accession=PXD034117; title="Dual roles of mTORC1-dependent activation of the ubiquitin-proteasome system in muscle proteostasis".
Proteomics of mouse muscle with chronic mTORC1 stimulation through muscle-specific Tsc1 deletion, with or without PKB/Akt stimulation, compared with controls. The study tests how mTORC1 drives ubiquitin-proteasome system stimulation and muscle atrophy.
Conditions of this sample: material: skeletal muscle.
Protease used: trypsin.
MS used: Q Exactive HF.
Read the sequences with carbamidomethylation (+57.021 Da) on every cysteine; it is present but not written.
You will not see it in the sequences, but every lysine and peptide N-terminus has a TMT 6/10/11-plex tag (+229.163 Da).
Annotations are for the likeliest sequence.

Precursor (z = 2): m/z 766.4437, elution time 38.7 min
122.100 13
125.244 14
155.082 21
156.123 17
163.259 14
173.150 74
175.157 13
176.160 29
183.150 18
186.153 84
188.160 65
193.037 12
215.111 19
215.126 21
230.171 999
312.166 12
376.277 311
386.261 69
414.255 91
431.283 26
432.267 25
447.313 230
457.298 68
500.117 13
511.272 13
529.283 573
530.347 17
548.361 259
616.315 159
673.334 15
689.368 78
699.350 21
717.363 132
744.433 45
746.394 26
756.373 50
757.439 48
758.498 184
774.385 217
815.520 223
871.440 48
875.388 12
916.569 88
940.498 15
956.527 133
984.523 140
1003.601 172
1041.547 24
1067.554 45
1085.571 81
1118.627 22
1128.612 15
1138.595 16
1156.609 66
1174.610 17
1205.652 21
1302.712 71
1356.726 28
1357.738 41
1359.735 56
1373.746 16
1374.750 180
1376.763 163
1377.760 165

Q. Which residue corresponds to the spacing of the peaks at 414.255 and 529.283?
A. The interval measures 115.028 and matches aspartate (D), residue mass 115.027.

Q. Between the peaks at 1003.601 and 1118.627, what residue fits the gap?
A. The interval measures 115.026 and matches aspartate (D), residue mass 115.027.

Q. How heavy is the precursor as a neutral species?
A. A neutral mass of 1530.873 Da follows from (m/z − 1.00728) × 2.

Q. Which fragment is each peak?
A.
y1 +K	376.28
y2 +A	447.31
y3 +T	548.36
y5 +PI	758.50
y6 +G	815.52
y7 +T	916.57
y8 +S	1003.60
y9 +D	1118.63
y10 +S	1205.65
b2 +PS	414.26
b3 +D	529.28
b4 +S	616.32
b5 +T	717.36
b6 +G	774.39
b7 +P	871.44
b8 +I	984.52
b9 +T	1085.57
b10 +A	1156.61
y3-H2O	530.35
b3-H2O	511.27
b5-H2O	699.35
b6-H2O	756.37
b9-H2O	1067.55
b10-H2O	1138.60
a2	386.26
a5	689.37
a6	746.39
a8	956.53
a10	1128.61
precursor-H2O++	757.44
GP internal	155.08
whole tag	230.17

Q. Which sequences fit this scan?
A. PSDSTGPITAK
Chance of being right: 99%

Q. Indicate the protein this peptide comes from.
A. Titin (Ttn, A2ASS6), residues 25396 to 25406.